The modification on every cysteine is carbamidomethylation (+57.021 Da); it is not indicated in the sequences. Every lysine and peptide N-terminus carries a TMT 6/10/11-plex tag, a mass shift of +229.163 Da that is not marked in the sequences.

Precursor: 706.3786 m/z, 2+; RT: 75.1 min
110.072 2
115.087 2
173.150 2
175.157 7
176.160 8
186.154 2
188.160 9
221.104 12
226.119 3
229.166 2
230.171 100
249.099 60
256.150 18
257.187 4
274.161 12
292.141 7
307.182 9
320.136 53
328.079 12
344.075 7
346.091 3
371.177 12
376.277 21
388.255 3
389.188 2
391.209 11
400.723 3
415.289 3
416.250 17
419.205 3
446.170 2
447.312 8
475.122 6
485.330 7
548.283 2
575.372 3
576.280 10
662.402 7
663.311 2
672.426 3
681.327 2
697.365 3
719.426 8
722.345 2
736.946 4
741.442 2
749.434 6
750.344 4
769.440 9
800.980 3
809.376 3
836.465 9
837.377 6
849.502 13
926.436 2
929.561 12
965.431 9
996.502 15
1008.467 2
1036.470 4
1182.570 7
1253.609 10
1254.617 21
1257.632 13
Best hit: WCSSSQAK
Estimated probability: 99%
Next best: none close
Modified residues: only the fixed ones
Theoretical neutral mass: 1410.7331 Da
Backbone bonds with an ion: 7 of 7
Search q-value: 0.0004
Neutral mass: 1410.743 Da
Residues whose order the peaks leave open: none
Ion assignments: cleaved tag 230.17, y1 376.28, a1 388.26, b1 416.25, y2 447.31, a2 548.28, y3 575.37, b2 576.28, y4 662.40, b3 663.31, precursor-H2O++ 697.37, a4 722.35, y5 749.43, b4 750.34, a5 809.38, y6 836.47, b5 837.38, b6 965.43, y7 996.50, b7 1036.47

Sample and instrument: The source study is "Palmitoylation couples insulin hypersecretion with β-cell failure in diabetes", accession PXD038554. The sample comes from Mus musculus. Islet lysates blocked with MMTS, palmitoylated proteins captured on thiopropyl-sepharose with hydroxylamine cleavage (acyl-RAC), trypsin digested, TMT10plex labelled, nano-LC-MS/MS on Q Exactive HF. Recorded for this sample: material: pancreatic islets; extract: acyl-RAC palmitoylated protein enrichment. Cleaved with trypsin. Measured on Q Exactive HF.